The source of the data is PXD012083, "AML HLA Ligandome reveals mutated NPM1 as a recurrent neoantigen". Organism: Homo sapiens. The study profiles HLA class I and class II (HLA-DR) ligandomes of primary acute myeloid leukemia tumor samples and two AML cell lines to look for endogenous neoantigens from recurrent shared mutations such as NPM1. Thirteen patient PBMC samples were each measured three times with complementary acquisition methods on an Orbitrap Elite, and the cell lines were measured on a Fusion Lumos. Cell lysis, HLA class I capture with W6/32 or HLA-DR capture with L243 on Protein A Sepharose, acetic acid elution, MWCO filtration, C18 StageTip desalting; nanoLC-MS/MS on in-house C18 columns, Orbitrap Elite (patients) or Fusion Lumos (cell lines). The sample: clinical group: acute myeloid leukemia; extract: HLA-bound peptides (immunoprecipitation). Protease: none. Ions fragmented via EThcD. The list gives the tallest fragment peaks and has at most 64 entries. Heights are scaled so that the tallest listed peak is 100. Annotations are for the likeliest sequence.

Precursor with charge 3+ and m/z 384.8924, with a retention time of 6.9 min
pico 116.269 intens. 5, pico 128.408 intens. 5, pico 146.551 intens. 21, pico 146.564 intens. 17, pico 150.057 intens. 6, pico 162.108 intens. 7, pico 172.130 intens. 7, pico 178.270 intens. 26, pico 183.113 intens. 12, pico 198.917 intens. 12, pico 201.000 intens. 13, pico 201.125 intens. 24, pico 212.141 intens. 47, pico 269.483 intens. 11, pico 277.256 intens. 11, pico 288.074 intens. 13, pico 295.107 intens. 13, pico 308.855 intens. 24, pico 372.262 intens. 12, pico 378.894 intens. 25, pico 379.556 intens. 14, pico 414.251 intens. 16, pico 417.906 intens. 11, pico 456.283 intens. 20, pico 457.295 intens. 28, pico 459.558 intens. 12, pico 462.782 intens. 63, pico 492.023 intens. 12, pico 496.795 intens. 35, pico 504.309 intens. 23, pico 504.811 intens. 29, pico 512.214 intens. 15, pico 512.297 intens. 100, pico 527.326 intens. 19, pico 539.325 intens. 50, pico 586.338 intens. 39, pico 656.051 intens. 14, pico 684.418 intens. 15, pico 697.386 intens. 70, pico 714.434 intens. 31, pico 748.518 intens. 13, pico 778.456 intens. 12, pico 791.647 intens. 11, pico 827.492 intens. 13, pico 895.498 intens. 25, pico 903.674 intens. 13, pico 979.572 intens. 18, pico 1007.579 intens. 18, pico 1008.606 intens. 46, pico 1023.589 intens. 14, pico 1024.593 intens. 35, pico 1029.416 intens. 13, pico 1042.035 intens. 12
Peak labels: a2 at 201.125, y8 3+ at 308.855, y3 at 372.262, prec-H2O 3+ at 378.894, y7 2+ at 414.251, y4-NH3 at 456.283, z4 at 457.295, y8 2+ at 462.782, z9 2+ at 504.309, z9 2+ iso1 at 504.811, c9 2+ at 512.297, z5 at 586.338, c6 at 697.386, z6 at 714.434, y7 at 827.492, c8 at 895.498, c9 at 1023.589
Shortlist:
  EVPPKETPKK	0.99
Mods: none | Formula: C52H89N13O16 | Calculated mass: 1151.6550 Da | Intensity explained: 47% | Bond coverage: 9 of 9 | Source protein: MARCKS-related protein (MARCKSL1, P49006) | Position in protein: 79-88 | Taxon: Homo sapiens